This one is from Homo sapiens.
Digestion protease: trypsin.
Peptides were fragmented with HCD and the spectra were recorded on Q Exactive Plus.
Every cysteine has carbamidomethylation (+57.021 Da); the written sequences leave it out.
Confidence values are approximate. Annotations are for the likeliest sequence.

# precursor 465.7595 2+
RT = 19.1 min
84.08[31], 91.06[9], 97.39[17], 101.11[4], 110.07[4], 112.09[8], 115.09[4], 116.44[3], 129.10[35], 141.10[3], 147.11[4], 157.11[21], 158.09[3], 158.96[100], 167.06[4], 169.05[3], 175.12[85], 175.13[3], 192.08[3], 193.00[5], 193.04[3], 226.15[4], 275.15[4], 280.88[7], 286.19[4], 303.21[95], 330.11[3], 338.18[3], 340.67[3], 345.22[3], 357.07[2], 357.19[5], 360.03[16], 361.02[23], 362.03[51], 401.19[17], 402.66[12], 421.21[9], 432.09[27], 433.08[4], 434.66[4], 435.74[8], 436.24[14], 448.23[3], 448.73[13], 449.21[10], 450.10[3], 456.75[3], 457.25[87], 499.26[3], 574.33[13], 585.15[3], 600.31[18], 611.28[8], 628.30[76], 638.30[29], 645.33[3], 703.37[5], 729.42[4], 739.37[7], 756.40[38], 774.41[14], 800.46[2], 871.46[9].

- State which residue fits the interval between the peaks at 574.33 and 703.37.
  They sit 129.04 apart, and that matches glutamate (E) (residue mass 129.04).

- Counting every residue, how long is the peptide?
  A total of 8 residues.

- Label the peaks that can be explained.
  {"175.12": "y1", "303.21": "y2", "574.33": "y5", "703.37": "y6", "774.41": "y7", "357.19": "b3", "499.26": "b5", "628.30": "b6", "756.40": "b7", "157.11": "y1-H2O", "158.09": "y1-NH3", "286.19": "y2-NH3", "611.28": "b6-NH3", "739.37": "b7-NH3", "600.31": "a6", "456.75": "prec-H2O++", "457.25": "prec-NH3++", "84.08": "imm. K-NH3", "101.11": "imm. K", "112.09": "imm. R-NH3"}

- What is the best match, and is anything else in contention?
  RAEAAEKR [0.99]

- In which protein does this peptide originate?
  Caldesmon (CALD1, Q05682), residues 612 to 619.

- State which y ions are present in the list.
  y1, y2, y5, y6 and y7.

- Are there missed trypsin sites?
  The count is 2, after R1 and K7.

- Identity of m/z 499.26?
  m/z 499.26 corresponds to b5, i.e. the first 5 residues (RAEAA), charge 1+.